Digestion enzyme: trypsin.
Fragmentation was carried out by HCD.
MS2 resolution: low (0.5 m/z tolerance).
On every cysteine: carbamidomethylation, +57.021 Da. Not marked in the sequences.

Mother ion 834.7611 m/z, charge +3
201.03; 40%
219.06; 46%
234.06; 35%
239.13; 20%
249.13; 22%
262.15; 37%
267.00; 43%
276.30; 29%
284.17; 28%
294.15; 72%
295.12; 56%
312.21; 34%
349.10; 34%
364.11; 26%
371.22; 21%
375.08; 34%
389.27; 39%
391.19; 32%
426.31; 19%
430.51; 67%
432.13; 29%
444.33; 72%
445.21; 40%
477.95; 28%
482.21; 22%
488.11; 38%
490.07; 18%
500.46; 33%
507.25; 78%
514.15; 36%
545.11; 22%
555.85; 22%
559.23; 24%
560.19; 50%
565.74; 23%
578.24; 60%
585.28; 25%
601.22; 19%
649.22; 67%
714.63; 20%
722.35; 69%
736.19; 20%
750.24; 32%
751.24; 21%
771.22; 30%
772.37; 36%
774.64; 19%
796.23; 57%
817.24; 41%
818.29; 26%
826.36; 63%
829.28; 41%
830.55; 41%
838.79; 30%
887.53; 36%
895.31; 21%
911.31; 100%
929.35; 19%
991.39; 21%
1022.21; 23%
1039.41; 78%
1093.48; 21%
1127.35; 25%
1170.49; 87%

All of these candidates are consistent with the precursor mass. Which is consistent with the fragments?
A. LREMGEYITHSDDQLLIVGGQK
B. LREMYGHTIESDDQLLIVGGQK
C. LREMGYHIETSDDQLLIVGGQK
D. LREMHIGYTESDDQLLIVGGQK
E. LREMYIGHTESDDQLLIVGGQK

(C)
b and y ions matched in the spectrum: 10 for A, 11 for B, 14 for C, 10 for D and 10 for E.

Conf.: 0.99
Annotated peaks:
294.15  b5²⁺
371.22  a3 or y4-H2O
389.27  y4
444.33  b7²⁺
488.11  y5
559.23  a5 or b14³⁺
565.74  b9²⁺
601.22  y6
714.63  y7
750.24  b6
774.64  b13²⁺
838.79  b14²⁺
887.53  b7
895.31  b15²⁺